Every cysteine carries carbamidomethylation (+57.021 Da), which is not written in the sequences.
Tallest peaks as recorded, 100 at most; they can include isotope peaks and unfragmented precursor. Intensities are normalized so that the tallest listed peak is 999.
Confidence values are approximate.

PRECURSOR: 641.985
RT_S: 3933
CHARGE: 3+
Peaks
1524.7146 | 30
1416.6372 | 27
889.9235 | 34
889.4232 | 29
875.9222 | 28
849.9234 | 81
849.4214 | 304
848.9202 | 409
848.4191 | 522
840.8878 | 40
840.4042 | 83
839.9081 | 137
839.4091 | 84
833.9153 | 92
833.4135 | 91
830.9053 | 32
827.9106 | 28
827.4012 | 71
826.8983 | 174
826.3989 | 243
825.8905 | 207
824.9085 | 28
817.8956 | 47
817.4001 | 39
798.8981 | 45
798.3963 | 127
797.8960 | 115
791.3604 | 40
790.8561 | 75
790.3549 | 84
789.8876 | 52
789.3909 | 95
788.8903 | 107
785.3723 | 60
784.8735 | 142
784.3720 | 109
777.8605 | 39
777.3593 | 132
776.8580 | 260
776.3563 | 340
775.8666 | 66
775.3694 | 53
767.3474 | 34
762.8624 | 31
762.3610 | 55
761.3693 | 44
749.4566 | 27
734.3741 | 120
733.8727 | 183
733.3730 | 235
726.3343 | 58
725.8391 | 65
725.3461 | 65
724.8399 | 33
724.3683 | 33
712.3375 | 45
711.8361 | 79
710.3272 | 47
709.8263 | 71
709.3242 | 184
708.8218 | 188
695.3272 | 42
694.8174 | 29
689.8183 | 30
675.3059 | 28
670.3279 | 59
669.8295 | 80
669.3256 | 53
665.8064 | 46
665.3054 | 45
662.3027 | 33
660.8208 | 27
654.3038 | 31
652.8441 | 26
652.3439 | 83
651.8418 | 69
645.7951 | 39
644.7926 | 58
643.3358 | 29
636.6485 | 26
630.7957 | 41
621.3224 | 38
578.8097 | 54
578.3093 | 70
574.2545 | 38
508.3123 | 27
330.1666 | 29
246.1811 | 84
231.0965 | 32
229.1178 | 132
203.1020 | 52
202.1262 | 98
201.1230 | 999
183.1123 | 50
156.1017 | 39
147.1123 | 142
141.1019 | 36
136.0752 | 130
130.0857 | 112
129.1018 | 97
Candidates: unknown

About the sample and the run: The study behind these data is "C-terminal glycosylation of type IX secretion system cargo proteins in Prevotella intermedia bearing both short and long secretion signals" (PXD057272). This one is from Prevotella intermedia ATCC 25611 = DSM 20706. enzyme=trypsin. Instrument = Orbitrap Fusion Lumos.